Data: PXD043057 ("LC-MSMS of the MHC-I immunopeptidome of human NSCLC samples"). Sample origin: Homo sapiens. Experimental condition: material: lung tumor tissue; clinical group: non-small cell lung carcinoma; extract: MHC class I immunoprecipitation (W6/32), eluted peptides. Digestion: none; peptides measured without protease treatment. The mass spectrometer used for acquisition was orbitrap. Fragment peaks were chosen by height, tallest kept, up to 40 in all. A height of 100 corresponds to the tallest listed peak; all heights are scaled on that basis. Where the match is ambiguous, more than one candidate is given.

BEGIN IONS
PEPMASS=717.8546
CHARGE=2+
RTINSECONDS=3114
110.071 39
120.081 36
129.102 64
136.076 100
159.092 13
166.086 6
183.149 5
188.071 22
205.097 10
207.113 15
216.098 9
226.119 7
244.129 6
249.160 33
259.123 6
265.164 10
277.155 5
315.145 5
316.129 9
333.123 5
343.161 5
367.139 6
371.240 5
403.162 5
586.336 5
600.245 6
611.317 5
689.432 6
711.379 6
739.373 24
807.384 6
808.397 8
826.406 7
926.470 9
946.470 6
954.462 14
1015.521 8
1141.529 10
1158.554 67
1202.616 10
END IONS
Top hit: LYPDRELQSQW, probability 90%
Modifications: none | Chemical formula: C65H95N17O20 | Monoisotopic mass: 1433.6939 Da | Error: +0.5 ppm | Share of listed intensity explained: 50% | Protein: Ethanolamine kinase 1 (ETNK1, Q9HBU6) | Observed mass: 1433.695 Da | Order taken from the database: L1-Y2, P3-D4, R5-Q8, S9-Q10
Peaks accounted for:
- y1, 205.097
- y7, 946.470
- y9, 1158.554
- b2, 277.155
- b8, 1015.521
- y2-H2O, 315.145
- y2-NH3, 316.129
- y3-NH3, 403.162
- y9-NH3, 1141.529
- a2, 249.160
- internal QS, 216.098
- internal PDREL, 611.317
- internal PDRELQ, 739.373
- immonium Y, 136.076
- immonium W, 159.092